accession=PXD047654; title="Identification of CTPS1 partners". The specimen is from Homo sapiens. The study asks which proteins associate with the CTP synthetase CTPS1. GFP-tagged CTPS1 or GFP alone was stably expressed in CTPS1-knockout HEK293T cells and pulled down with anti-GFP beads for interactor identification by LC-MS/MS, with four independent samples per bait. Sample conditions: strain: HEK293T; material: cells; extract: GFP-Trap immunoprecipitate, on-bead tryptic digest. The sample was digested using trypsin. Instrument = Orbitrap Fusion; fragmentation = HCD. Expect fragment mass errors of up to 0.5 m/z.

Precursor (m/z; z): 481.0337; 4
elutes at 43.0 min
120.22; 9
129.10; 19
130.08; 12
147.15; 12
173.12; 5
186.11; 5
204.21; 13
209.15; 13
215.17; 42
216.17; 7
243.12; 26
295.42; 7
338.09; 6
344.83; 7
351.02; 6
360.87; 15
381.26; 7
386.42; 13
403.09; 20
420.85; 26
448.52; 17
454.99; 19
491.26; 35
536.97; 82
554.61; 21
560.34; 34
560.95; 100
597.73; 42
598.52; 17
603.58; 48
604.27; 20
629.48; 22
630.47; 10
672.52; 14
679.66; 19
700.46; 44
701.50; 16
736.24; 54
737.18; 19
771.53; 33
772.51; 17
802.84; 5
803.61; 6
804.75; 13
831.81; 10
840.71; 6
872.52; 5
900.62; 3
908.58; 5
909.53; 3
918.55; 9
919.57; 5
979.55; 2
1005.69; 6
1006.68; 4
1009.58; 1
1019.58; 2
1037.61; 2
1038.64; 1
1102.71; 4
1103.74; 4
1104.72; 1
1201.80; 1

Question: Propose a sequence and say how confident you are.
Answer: LEAHIRVPSFAAGRVIGK
Confidence: 99%

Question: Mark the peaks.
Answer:
120.22  imm(F)
129.10  y1-H2O
147.15  y1
186.11  y2-H2O
204.21  y2
215.17  a2
243.12  b2
351.02  y7++
360.87  b6++
386.42  y8++
491.26  y14+++
536.97  y15+++
560.34  y16+++
603.58  y17+++
629.48  y6
630.47  y6 isotope
679.66  y13++
700.46  y7
701.50  y7 isotope
736.24  y14++
771.53  y8
772.51  y8 isotope
802.84  b15++
804.75  y15++
918.55  y9
919.57  y9 isotope
1005.69  y10
1006.68  y10 isotope
1102.71  y11
1201.80  y12

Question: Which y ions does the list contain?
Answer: y1, y2, y6, y7, y8, y9, y10, y11, y12, y13, y14, y15, y16 and y17.

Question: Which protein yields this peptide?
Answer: Insulin-like growth factor 2 mRNA-binding protein 3 (IGF2BP3, O00425), residues 488 to 505.

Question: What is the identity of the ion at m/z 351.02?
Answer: The peak at m/z 351.02 comes from y7++, that is, the last 7 residues (AGRVIGK), charge 2+.

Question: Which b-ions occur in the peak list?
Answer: b2, b6 and b15.